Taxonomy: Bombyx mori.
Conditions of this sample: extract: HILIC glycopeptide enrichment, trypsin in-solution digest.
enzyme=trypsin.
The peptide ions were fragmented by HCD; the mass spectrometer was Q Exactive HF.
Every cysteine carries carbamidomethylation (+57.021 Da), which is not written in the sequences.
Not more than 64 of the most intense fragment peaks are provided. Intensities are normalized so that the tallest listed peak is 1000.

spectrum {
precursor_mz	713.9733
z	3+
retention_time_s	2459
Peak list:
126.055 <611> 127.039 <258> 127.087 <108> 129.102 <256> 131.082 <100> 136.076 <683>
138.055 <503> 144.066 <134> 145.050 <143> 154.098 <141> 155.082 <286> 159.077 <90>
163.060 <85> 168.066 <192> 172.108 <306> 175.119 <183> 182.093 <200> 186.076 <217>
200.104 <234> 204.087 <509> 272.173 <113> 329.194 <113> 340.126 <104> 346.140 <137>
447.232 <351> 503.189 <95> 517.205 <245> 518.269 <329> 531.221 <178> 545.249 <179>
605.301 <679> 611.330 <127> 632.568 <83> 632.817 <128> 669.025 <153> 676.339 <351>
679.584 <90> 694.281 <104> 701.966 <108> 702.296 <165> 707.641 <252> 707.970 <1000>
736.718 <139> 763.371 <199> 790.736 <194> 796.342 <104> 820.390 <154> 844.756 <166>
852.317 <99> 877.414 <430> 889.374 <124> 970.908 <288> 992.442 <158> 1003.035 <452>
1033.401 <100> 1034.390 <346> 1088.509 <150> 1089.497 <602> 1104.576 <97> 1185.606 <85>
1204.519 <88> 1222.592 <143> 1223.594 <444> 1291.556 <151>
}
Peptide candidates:
* QAYADYHSDPN[Deamidated]GGSASAGQSR, probability 0.99
Elemental formula: C87H126N28O36
Calculated mass: 2138.8890 Da
Matched intensity: 55%
Bonds covered: 15 of 20
Neutral mass: 2138.898 Da
Stretches of unproven order: Q1-A2, A4-D5, Y6-H7, G18-S20
Ion assignments: y1 +R = 175.119, y4 +GQS = 447.232, y5 +A = 518.269, y6 +S = 605.301, y7 +A = 676.339, y8 +S = 763.371, y9 +G = 820.390, y10 +G = 877.414, y11 +N[Deamidated] = 992.442, y12 +P = 1089.497, y12 2+ = 545.249, y13 +D = 1204.519, y14 +S = 1291.556, y16 2+ +YH = 796.342, y18 2+ +AD = 889.374, y19 2+ +Y = 970.908, b2 +QA = 200.104, b2-H2O = 182.093, b3-NH3 = 346.140, b5-H2O = 531.221, b6-H2O = 694.281, b9-H2O = 1033.401, b9-NH3 = 1034.390, b9-H2O 2+ = 517.205, a2 = 172.108, prec-H2O 3+ = 707.970, int SA-CO = 131.082, int SA = 159.077, int HSD = 340.126, int DYHS = 503.189, imm(Y) = 136.076